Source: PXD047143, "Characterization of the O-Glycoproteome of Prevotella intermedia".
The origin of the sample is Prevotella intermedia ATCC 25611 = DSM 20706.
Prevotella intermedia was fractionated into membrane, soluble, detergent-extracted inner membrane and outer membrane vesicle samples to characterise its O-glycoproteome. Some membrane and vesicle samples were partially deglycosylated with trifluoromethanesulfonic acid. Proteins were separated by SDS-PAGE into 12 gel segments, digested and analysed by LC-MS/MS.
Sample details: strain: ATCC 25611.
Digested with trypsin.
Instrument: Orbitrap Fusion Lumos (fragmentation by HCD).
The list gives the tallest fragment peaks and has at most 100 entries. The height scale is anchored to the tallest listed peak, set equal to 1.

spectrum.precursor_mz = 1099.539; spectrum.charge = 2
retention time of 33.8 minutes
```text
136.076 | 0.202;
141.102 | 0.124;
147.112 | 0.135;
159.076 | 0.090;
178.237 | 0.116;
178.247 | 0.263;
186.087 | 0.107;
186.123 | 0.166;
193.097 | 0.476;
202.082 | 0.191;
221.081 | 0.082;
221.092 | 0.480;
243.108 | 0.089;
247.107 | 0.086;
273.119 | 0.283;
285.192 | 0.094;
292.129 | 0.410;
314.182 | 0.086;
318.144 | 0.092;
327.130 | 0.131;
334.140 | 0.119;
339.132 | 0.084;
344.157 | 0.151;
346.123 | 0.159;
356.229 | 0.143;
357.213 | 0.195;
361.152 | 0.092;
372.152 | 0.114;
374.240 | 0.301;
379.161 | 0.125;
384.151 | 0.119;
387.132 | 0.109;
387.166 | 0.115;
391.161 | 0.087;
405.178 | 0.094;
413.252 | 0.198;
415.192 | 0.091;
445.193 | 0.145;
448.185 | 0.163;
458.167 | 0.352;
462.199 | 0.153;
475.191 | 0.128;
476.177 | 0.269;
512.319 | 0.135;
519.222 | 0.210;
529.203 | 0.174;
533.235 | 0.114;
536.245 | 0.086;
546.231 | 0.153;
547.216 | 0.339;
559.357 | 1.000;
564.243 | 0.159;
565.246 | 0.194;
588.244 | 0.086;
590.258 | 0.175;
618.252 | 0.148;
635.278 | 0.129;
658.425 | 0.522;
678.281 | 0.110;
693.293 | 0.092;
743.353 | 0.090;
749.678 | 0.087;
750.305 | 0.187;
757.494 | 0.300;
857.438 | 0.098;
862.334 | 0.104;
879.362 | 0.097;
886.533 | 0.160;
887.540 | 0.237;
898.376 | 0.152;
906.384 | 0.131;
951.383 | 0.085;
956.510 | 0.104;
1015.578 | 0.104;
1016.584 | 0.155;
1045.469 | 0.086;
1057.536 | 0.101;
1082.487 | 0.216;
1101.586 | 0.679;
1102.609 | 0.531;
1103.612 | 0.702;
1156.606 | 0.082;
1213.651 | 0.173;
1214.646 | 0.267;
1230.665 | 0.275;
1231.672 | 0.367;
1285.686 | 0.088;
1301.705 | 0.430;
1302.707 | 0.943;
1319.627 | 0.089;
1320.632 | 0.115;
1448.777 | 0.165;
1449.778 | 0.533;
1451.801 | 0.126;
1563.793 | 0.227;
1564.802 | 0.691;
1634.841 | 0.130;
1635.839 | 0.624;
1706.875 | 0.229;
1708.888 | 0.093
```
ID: GYASNAADFAQSEEVVK[+57.0215]QVK (high)
Modifications: carbamidomethylation on K17
Elemental formula: C95H148N26O34
Calculated mass: 2197.0651 Da
Intensity explained: 52%
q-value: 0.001
Organism: Prevotella intermedia
Identified fragments: y1 +K = 147.11; y3 +QV = 374.24; y4 +K[+57.0215] = 559.36; y5 +V = 658.43; y6 +V = 757.49; y7 +E = 886.53; y8 +E = 1015.58; y9 +S = 1102.61; y10 +Q = 1230.67; y11 +A = 1301.71; y12 +F = 1448.78; y13 +D = 1563.79; y14 +A = 1634.84; b2 +GY = 221.09; b3 +A = 292.13; b4 +S = 379.16; b6 +NA = 564.24; b7 +A = 635.28; b8 +D = 750.31; y3-H2O = 356.23; y3-NH3 = 357.21; y10-NH3 = 1213.65; b4-H2O = 361.15; b5-H2O = 475.19; b5-NH3 = 476.18; b6-H2O = 546.23; b6-NH3 = 547.22; b7-NH3 = 618.25; b9-H2O = 879.36; b10-NH3 = 951.38; a2 = 193.10; a6 = 536.25; internal-ASN = 273.12; internal-ADF = 334.14; internal-ASNA = 344.16; internal-SEE = 346.12; internal-NAAD = 372.15; internal-AADF = 405.18; internal-VK[+57.0215]Q = 413.25; internal-SEEV = 445.19; internal-DFAQ = 462.20; internal-VVK[+57.0215]Q = 512.32; Y immonium = 136.08; y9 M+1 = 1103.61; y10 M+1 = 1231.67